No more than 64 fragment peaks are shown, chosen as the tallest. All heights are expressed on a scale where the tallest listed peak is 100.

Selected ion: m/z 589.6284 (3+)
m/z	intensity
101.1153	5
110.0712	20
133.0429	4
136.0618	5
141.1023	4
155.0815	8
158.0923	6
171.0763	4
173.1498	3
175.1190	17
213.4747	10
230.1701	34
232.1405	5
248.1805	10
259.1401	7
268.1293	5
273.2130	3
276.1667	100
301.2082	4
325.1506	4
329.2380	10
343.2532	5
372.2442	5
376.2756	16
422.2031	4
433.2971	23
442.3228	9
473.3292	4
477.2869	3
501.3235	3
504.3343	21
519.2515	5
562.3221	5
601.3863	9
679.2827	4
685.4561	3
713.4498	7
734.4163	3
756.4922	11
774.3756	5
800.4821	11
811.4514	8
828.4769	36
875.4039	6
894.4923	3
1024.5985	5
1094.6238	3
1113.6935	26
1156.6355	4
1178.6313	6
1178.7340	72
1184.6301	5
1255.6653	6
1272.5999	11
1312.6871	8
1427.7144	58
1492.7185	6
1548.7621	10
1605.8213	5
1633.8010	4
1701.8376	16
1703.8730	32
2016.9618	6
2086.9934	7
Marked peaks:
y1 175.1190
y2 276.1667
y5 519.2515
y6 679.2827
b1 343.2532
b2 442.3228
b4 713.4498
b5 828.4769
y1-NH3 158.0923
y2-NH3 259.1401
y8-CH4SO 875.4039
b5-NH3 811.4514
b7-CH4SO 1024.5985
b8-CH4SO 1184.6301
b9-CH4SO 1255.6653
b10-CH4SO 1312.6871
b11-CH4SO 1427.7144
a4 685.4561
a5 800.4821
immonium C(cam) 133.0429
cleaved tag 230.1701
Sequence: (+229.16)-IVRDDM(+15.99)LC(+57.02)AGN(+0.98)TR
How sure: almost certain
Competing matches: nothing close
Chemical formula: C68[13C]4H124N21[15N]O25S2
Calculated monoisotopic mass: 1765.8654 Da
Precursor error: -1.1 ppm
Intensity explained: 45%
Cleavages seen: 8 of 12
Precursor neutral mass: 1765.863 Da
Order not shown by the fragments: R3-D4, M6-L7, A9-N11

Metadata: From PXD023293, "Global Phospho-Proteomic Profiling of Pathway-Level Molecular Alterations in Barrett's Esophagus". The sample was taken from Homo sapiens. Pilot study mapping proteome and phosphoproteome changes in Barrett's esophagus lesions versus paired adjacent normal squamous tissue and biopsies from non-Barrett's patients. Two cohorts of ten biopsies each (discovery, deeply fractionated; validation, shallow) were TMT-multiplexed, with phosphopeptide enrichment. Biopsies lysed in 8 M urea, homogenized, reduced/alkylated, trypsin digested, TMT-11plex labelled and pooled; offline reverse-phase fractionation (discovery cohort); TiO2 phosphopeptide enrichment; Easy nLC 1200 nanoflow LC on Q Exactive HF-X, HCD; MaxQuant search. Sample details: material: esophageal biopsy; multiplexed: Barrett's esophagus, paired adjacent normal and non-Barrett's control biopsies. Digest: trypsin. For these measurements the instrument was Q Exactive HF-X. These are deconvoluted peaks, so an ion of higher charge, the precursor included, can appear at its 1+ m/z.